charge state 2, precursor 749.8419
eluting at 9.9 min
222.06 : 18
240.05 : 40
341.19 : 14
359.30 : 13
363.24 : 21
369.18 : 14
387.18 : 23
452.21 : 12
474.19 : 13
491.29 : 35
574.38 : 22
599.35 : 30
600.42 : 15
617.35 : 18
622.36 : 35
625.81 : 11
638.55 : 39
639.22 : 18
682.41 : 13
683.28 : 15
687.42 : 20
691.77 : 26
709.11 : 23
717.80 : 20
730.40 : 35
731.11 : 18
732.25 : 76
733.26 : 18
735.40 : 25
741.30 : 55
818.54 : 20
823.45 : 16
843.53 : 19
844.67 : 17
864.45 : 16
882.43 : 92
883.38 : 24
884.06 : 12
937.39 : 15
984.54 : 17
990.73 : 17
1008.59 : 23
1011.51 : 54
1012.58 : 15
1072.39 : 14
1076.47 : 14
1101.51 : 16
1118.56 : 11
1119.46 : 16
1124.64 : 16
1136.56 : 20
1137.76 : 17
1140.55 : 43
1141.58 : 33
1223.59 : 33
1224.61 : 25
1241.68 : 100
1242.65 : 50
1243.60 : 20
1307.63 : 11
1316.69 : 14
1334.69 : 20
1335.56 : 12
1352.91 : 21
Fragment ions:
363.24 y3
491.29 y4
622.36 y5
735.40 y6
882.43 y7
1011.51 y8
1140.55 y9
1241.68 y10
359.30 b3
617.35 b5
1008.59 b8
1136.56 b9
1223.59 b10
864.45 y7-H2O
341.19 b3-H2O
599.35 b5-H2O
1118.56 b9-H2O
1119.46 b9-NH3
1334.69 b11-H2O
741.30 p-H2O 2+
600.42 b5-H2O iso1
883.38 y7 iso1
1012.58 y8 iso1
1137.76 b9 iso1
1141.58 y9 iso1
1242.65 y10 iso1
Assignment: EKTEEM(+15.99)LMQSEK 0.70; alternatively EKTEEMLM(+15.99)QSEK 0.30
Localization is not certain.
Protein match: Caprin family member 2 (Caprin2, A0ABK0M449)
Position in protein: 334-345
Protein's organism: Rattus norvegicus
Measured neutral mass: 1497.669 Da

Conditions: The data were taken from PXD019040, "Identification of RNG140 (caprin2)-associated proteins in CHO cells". Biological source: Rattus norvegicus. The study looks for proteins that associate with the RNA-binding protein RNG140 (caprin2), which is involved in translational regulation. CHO cells stably expressing GFP or RNG140-GFP were immunoprecipitated with anti-GFP, and the co-precipitated proteins were identified by mass spectrometry. Conditions of this sample: strain: CHO; material: cells; genotype: stable expression of RNG140-GFP; treatment: anti-GFP immunoprecipitation; extract: immunoprecipitate, in-gel trypsin digest. Enzyme: trypsin. MS/MS acquired on LTQ Orbitrap Elite. Fragments were measured at unit resolution, so match them within 0.5 m/z.